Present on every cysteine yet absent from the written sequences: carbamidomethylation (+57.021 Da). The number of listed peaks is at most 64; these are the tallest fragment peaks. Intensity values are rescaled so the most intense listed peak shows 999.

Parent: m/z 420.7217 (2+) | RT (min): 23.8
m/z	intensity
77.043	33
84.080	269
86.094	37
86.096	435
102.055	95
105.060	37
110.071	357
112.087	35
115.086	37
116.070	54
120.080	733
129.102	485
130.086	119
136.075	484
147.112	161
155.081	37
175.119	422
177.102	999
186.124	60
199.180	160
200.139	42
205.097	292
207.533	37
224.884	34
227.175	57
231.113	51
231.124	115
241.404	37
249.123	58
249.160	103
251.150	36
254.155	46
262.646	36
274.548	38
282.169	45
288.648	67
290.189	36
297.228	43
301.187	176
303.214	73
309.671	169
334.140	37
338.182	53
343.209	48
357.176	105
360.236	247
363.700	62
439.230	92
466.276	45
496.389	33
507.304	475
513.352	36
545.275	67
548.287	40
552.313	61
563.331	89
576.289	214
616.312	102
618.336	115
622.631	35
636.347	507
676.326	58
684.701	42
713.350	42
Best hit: GFEFGKR (0.99)
Modified residues: none
Theoretical neutral mass: 839.4290 Da
Precursor mass error: -0.2 ppm
Share of listed intensity explained: 50%
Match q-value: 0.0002
Order taken from the database: G1-F2
Annotation:
84.080: Imm-K-NH3
102.055: Imm-E
112.087: Imm-R-NH3
120.080: Imm-F
175.119: y_1
177.102: a_2
186.124: int(GK)
205.097: b_2
254.155: y_4++
303.214: y_2
309.671: y_5-H2O++
334.140: b_3
343.209: y_3-NH3
360.236: y_3
507.304: y_4
618.336: y_5-H2O
636.347: y_5

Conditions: Sample origin: Prevotella intermedia ATCC 25611 = DSM 20706. Conditions of this sample: strain: ATCC 25611; medium: brain-heart infusion and tryptic soy broth with hemin, vitamin K and cysteine; time: 24 h growth. Enzyme used for proteolysis: trypsin. Spectrometer: Orbitrap Fusion Lumos.